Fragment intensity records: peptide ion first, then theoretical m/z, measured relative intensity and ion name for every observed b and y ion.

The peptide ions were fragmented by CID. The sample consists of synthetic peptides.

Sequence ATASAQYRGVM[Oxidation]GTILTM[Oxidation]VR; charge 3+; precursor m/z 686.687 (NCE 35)
211.1150 1 y3^2+
244.1292 1 b3
274.1874 9 y2
318.1809 1 y5^2+
331.1612 3 b4
374.7229 2 y6^2+
402.1983 5 b5
421.2228 15 y3
425.2143 1 b8^2+
425.2468 1 y7^2+
453.7250 1 b9^2+
453.7575 1 y8^2+
503.2592 9 b10^2+
522.2704 50 y4
527.2752 12 y9^2+
530.2569 6 b6
576.7770 12 b11^2+
576.8094 12 y10^2+
605.2877 12 b12^2+
605.3201 12 y11^2+
635.3545 100 y5
655.8115 27 b13^2+
693.3203 2 b7
712.3536 39 b14^2+
748.4386 32 y6
764.9023 36 y13^2+
768.8956 47 b15^2+
828.9316 50 y14^2+
849.4213 11 b8
849.4863 11 y7
864.4502 31 y15^2+
892.9371 39 b17^2+
906.4428 21 b9
906.5077 21 y8
907.9662 32 y16^2+
942.4713 22 b18^2+
943.4847 50 y17^2+
994.0086 1 y18^2+
1005.5112 11 b10
1053.5431 10 y9
1152.5466 3 b11
1152.6116 3 y10
1209.5681 1 b12
1209.6329 1 y11
1310.6157 2 b13
1365.7341 1 y12
1423.6998 1 b14
1536.7839 1 b15

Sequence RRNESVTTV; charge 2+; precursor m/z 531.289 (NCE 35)
219.1339 22 y2
278.6512 58 b4^2+
313.2095 18 b2
320.1816 9 y3
322.1672 17 b5^2+
371.7014 23 b6^2+
419.2500 2 y4
422.2252 39 b7^2+
427.2524 28 b3
453.2380 2 y8^2+
472.7491 100 b8^2+
506.2820 7 y5
556.2950 13 b4
635.3246 1 y6
643.3270 1 b5
742.3954 4 b6
749.3676 1 y7
843.4431 7 b7
905.4687 3 y8
944.4908 1 b8

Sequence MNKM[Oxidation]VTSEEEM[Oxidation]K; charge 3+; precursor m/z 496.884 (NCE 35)
147.1128 1 y1
147.5777 1 y2^2+
187.5965 1 b3^2+
212.0990 1 y3^2+
246.0907 6 b2
261.1142 2 b4^2+
294.1482 11 y2
310.6484 5 b5^2+
341.1416 3 y5^2+
361.1722 33 b6^2+
374.1856 4 b3
384.6577 19 y6^2+
404.6882 8 b7^2+
423.1908 7 y3
435.1815 16 y7^2+
469.2095 29 b8^2+
484.7157 47 y8^2+
521.2211 4 b4
533.7308 9 b9^2+
552.2334 31 y4
558.2334 2 y9^2+
598.2521 12 b10^2+
620.2895 20 b5
622.2809 48 y10^2+
671.7698 11 b11^2+
679.3023 100 y11^2+
681.2760 29 y5
721.3372 9 b6
768.3080 69 y6
808.3692 2 b7
869.3557 11 y7
937.4117 1 b8
968.4241 1 y8
1066.4543 1 b9
1115.4595 1 y9

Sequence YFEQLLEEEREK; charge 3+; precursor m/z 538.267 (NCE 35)
216.6319 1 y3^2+
276.1554 1 y2
281.1532 1 y4^2+
311.1390 21 b2
345.6745 2 y5^2+
410.1958 5 y6^2+
432.2565 2 y3
440.1816 3 b3
466.7378 11 y7^2+
523.2798 17 y8^2+
561.2991 2 y4
568.2402 1 b4
587.3091 14 y9^2+
651.8304 100 y10^2+
669.3223 1 b10^2+
681.3243 3 b5
690.3417 3 y5
725.3646 74 y11^2+
733.8436 1 b11^2+
794.4083 1 b6
819.3843 3 y6
923.4509 1 b7
932.4683 1 y7
1045.5524 1 y8
1052.4935 1 b8
1173.6110 1 y9
1181.5361 1 b9
1302.6536 1 y10

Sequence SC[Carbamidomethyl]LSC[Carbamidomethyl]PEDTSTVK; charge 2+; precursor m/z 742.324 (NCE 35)
246.1812 1 y2
248.0699 4 b2
325.6714 1 y6^2+
347.2289 1 y3
361.1540 11 b3
434.2609 8 y4
448.1860 4 b4
535.3086 6 y5
562.2504 2 y10^2+
608.2167 20 b5
618.7925 8 y11^2+
650.3356 8 y6
705.2695 5 b6
779.3781 5 y7
876.4309 100 y8
949.3390 2 b8
1036.4615 17 y9
1050.3867 3 b9
1123.4935 27 y10
1137.4187 1 b10
1236.5776 5 y11
1337.5348 5 b12

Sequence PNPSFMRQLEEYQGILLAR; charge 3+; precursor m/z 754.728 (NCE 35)
212.1030 4 b2
246.1561 6 y2
293.2078 1 y5^2+
309.1557 1 b3
321.7185 1 y6^2+
359.2401 14 y3
385.7478 2 y7^2+
396.1878 2 b4
415.7025 1 b7^2+
467.2794 5 y8^2+
472.3242 35 y4
479.7318 3 b8^2+
531.8007 1 y9^2+
536.2739 9 b9^2+
543.2562 3 b5
585.4083 16 y5
596.3220 5 y10^2+
600.7952 17 b10^2+
642.4297 100 y6
665.3165 33 b11^2+
674.2966 7 b6
716.8934 12 y12^2+
746.8481 21 b12^2+
770.4883 34 y7
794.9439 8 y13^2+
810.8774 55 b13^2+
830.3978 9 b7
839.3881 18 b14^2+
860.4642 23 y14^2+
895.9302 8 b15^2+
933.5516 31 y8
933.9984 31 y15^2+
952.4722 17 b16^2+
958.4564 4 b8
977.5144 21 y16^2+
1009.0142 9 b17^2+
1044.5327 10 b18^2+
1062.5942 20 y9
1071.5404 11 b9
1083.0623 29 y18^2+
1191.6368 11 y10
1200.5830 5 b10
1304.7208 1 y11
1329.6256 4 b11
1432.7794 1 y12
1492.6890 3 b12

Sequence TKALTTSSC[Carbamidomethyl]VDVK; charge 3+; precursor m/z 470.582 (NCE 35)
147.1128 11 y1
151.0972 1 b3^2+
181.1077 1 y3^2+
230.1499 12 b2
246.1812 65 y2
258.1630 7 b5^2+
301.1870 3 b3
308.6869 36 b6^2+
310.6573 13 y5^2+
352.2029 26 b7^2+
354.1733 53 y6^2+
361.2082 27 y3
395.7189 27 b8^2+
397.6893 100 y7^2+
414.2711 52 b4
448.2131 78 y8^2+
460.2766 59 y4
475.7342 2 b9^2+
498.7370 45 y9^2+
515.3188 31 b5
525.2684 19 b10^2+
555.2790 8 y10^2+
582.7819 72 b11^2+
590.7975 20 y11^2+
616.3665 49 b6
620.3073 79 y5
632.3161 45 b12^2+
703.3985 22 b7
707.3392 81 y6
790.4305 6 b8
794.3713 52 y7
895.4189 4 y8
950.4612 1 b9
1049.5295 1 b10
1164.5565 1 b11

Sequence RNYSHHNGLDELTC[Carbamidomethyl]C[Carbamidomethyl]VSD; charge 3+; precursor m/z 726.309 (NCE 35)
221.0768 6 y2
261.1270 1 b4^2+
271.1513 1 b2
320.1452 2 y3
398.1859 1 b6^2+
434.2146 1 b3
455.2073 2 b7^2+
480.1759 7 y4
483.7181 1 b8^2+
521.2466 3 b4
540.2601 6 b9^2+
597.7736 8 b10^2+
640.2065 9 y5
658.3056 3 b5
662.2949 17 b11^2+
718.8369 20 b12^2+
741.2542 4 y6
760.3112 17 y13^2+
769.3608 18 b13^2+
795.3645 4 b6
828.8407 1 y14^2+
849.3761 18 b14^2+
854.3383 3 y7
872.3567 1 y15^2+
909.4074 1 b7
966.4289 3 b8
978.9256 100 b16^2+
983.3809 3 y8
1010.9099 1 y17^2+
1022.4417 3 b17^2+
1079.5129 1 b9
1098.4078 1 y9
1194.5399 1 b10
1268.5133 1 y11
1323.5825 1 b11
1382.5563 1 y12
1436.6665 1 b12
1519.6151 1 y13
1537.7142 1 b13

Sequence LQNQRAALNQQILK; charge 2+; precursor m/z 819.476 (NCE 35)
242.1499 4 b2
260.1969 10 y2
356.1928 4 b3
373.2809 10 y3
391.7170 3 b7^2+
448.2591 3 b8^2+
464.2847 1 y8^2+
484.2514 15 b4
501.3395 7 y4
505.2805 5 b9^2+
569.3098 18 b10^2+
577.8538 14 y10^2+
629.3981 7 y5
633.3391 100 b11^2+
640.3525 14 b5
641.8831 5 y11^2+
689.8811 58 b12^2+
698.9046 13 y12^2+
711.3896 14 b6
743.4410 22 y6
746.4232 16 b13^2+
762.9339 9 y13^2+
782.4268 29 b7
856.5251 11 y7
895.5108 44 b8
927.5622 7 y8
998.5993 12 y9
1009.5538 28 b9
1137.6123 31 b10
1154.7004 4 y10
1265.6709 32 b11
1282.7590 4 y11
1378.7550 47 b12
1396.8019 4 y12
1491.8390 21 b13
1524.8605 1 y13

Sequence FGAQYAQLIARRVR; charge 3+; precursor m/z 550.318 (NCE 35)
175.1190 3 y1
205.0972 12 b2
274.1874 2 y2
276.1343 7 b3
329.2170 1 y5^2+
385.7590 2 y6^2+
404.1928 6 b4
430.2885 2 y3
442.3011 5 y7^2+
506.3304 15 y8^2+
541.8489 13 y9^2+
567.2562 2 b5
586.3896 1 y4
610.3328 2 b11^2+
623.3806 69 y10^2+
638.2933 1 b6
657.4267 3 y5
687.4099 38 y11^2+
688.3833 49 b12^2+
722.9284 33 y12^2+
737.9175 11 b13^2+
751.4391 100 y13^2+
766.3519 4 b7
770.5107 1 y6
879.4359 1 b8
883.5948 1 y7
992.5200 1 b9
1011.6534 1 y8
1219.6582 1 b11

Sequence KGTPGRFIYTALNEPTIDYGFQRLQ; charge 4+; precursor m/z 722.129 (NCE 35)
248.8099 1 b7^3+
260.1605 2 y2
272.6637 1 y4^2+
287.1714 1 b3
299.1770 1 b6^2+
346.1979 1 y5^2+
374.5416 2 b10^3+
374.7086 2 y6^2+
384.2242 1 b4
398.2206 1 b11^3+
416.2616 6 y3
429.2532 1 b8^2+
435.9153 1 b12^3+
441.2456 1 b5
456.2403 3 y7^2+
510.7849 1 b9^2+
513.7538 13 y8^2+
516.9438 3 b14^3+
544.3202 11 y4
549.2947 2 b15^3+
561.3087 1 b10^2+
570.2958 10 y9^2+
582.9773 5 b16^3+
596.8273 3 b11^2+
597.3467 1 b6
620.6720 5 b17^3+
620.8196 5 y10^2+
653.3693 9 b12^2+
659.0143 6 b18^3+
669.3461 6 y11^2+
691.3886 10 y5
710.3908 12 b13^2+
713.3688 22 b19^3+
732.3759 3 b20^3+
744.4152 1 b7
748.4100 23 y6
774.9121 32 b14^2+
781.3987 7 b21^3+
790.8888 2 y13^2+
823.4385 4 b15^2+
834.7640 2 y21^3+
847.4308 1 y14^2+
857.4992 2 b8
867.1150 5 y22^3+
873.9623 25 b16^2+
876.1186 28 b23^3+
911.4734 3 y7
913.8133 100 b24^3+
930.5043 29 b17^2+
933.4733 2 y16^2+
988.0178 13 b18^2+
1020.5625 1 b9
1026.5004 28 y8
1069.5494 6 b19^2+
1071.5470 1 y18^2+
1098.0602 7 b20^2+
1121.6102 1 b10
1139.5844 2 y9
1145.0812 1 y19^2+
1171.5944 1 b21^2+
1192.6473 1 b11
1223.1317 1 y20^2+
1235.6237 1 b22^2+
1240.6321 1 y10
1251.6425 1 y21^2+
1300.1688 1 y22^2+
1305.7313 1 b12
1313.6743 1 b23^2+
1337.6848 1 y11
1350.6926 1 y23^2+
1370.2163 1 b24^2+
1419.7743 1 b13
1548.8169 1 b14

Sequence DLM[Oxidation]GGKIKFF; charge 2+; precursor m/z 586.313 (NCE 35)
166.0863 1 y1
229.1183 4 b2
313.1547 23 y2
376.1537 5 b3
398.7394 1 y7^2+
430.2390 2 b8^2+
433.1751 1 b4
441.2496 8 y3
472.2571 43 y8^2+
490.1966 10 b5
503.7731 61 b9^2+
528.7991 26 y9^2+
554.3337 100 y4
618.2916 4 b6
682.4286 2 y5
731.3756 13 b7
739.4501 4 y6
796.4716 28 y7
859.4706 36 b8
943.5070 7 y8
1006.5390 3 b9

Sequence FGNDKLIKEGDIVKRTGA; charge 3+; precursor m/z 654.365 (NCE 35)
205.0972 4 b2
248.1241 1 y3
266.6637 1 y5^2+
316.1979 5 y6^2+
319.1401 6 b3
338.1767 1 b6^2+
372.7400 27 y7^2+
404.2252 19 y4
430.2534 10 y8^2+
434.1670 22 b4
458.7642 44 y9^2+
458.7662 44 b8^2+
523.2855 31 y10^2+
523.2875 31 b9^2+
532.3202 62 y5
551.7982 13 b10^2+
562.2620 13 b5
587.3329 38 y11^2+
609.3117 32 b11^2+
631.3886 100 y6
643.8750 36 y12^2+
665.8537 5 b12^2+
675.3461 15 b6
700.4170 63 y13^2+
715.3879 6 b13^2+
744.4727 49 y7
764.4645 77 y14^2+
779.4354 9 b14^2+
788.4301 44 b7
821.9780 30 y15^2+
857.4860 7 b15^2+
859.4996 15 y8
878.9995 23 y16^2+
907.5101 22 y17^2+
908.0098 22 b16^2+
916.5211 46 y9
916.5251 46 b8
936.5205 3 b17^2+
1045.5636 22 y10
1045.5676 22 b9
1102.5891 2 b10
1173.6586 4 y11
1217.6161 7 b11
1286.7427 1 y12
1330.7002 1 b12
1399.8268 1 y13
1429.7686 1 b13
1527.9218 1 y14

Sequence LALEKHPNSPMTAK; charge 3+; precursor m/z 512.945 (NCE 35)
147.1128 1 y1
185.1284 8 b2
218.1499 1 y2
225.6227 1 y4^2+
274.1490 1 y5^2+
298.2125 2 b3
317.6651 1 y6^2+
319.1976 1 y3
346.7081 1 b6^2+
374.6866 1 y7^2+
395.2345 1 b7^2+
423.2129 40 y8^2+
427.2551 4 b4
450.2381 1 y4
452.2560 33 b8^2+
491.7424 9 y9^2+
495.7720 6 b9^2+
544.2984 1 b10^2+
547.2908 4 y5
555.3501 10 b5
555.7899 10 y10^2+
620.3112 17 y11^2+
634.3229 8 y6
660.3425 4 b12^2+
676.8532 100 y12^2+
692.4090 5 b6
695.8610 3 b13^2+
712.3718 18 y13^2+
748.3658 3 y7
789.4617 1 b7
845.4186 7 y8
903.5047 1 b8
982.4775 4 y9
990.5367 1 b9